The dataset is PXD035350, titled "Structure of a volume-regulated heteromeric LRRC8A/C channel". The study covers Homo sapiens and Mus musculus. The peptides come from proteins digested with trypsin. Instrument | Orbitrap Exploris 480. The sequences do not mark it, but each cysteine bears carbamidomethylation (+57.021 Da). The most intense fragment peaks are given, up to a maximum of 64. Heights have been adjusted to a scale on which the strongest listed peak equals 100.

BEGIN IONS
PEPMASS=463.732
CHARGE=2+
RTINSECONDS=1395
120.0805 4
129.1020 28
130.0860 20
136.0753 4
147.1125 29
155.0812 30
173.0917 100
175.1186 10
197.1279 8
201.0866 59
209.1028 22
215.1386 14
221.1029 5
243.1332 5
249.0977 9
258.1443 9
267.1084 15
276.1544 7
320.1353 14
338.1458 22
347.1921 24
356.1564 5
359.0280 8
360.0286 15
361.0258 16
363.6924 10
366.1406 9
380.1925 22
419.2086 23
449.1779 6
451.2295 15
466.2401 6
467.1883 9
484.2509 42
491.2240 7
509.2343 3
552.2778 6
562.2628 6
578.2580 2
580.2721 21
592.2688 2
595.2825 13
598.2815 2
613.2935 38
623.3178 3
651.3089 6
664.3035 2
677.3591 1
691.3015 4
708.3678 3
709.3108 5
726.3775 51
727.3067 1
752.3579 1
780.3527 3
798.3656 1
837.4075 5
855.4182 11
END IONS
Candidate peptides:
#1 AEIEHAEK	99%
Mods: none
Calculated monoisotopic mass: 925.4505 Da
Matched intensity: 82%
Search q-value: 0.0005
Cleavage: one end was not made by the enzyme
Order not shown by the fragments: none
Fragment annotation:
173.09,a(2)
201.09,b(2)
726.38,y(6)
484.25,y(4)
613.29,y(5)
147.11,y(1)
129.10,y(1)-H2O
347.19,y(3)
419.21,y(7)-H2O++
380.19,int. IEH
209.10,int. HA
338.15,int. EHA
580.27,b(5)
130.09,y(1)-NH3
267.11,int. EH
451.23,int. IEHA
320.14,int. EHA-H2O
215.14,int. EI-CO
595.28,y(5)-H2O
855.42,y(7)
363.69,y(6)++
258.14,y(2)-H2O
249.10,int. EH-H2O
467.19,int. EHAE
276.15,y(2)
552.28,a(5)
651.31,b(6)
466.24,y(4)-H2O
562.26,b(5)-H2O
243.13,int. EI
837.41,y(7)-H2O
780.35,b(7)
509.23,int. EIEH
708.37,y(6)-H2O
623.32,a(6)
752.36,a(7)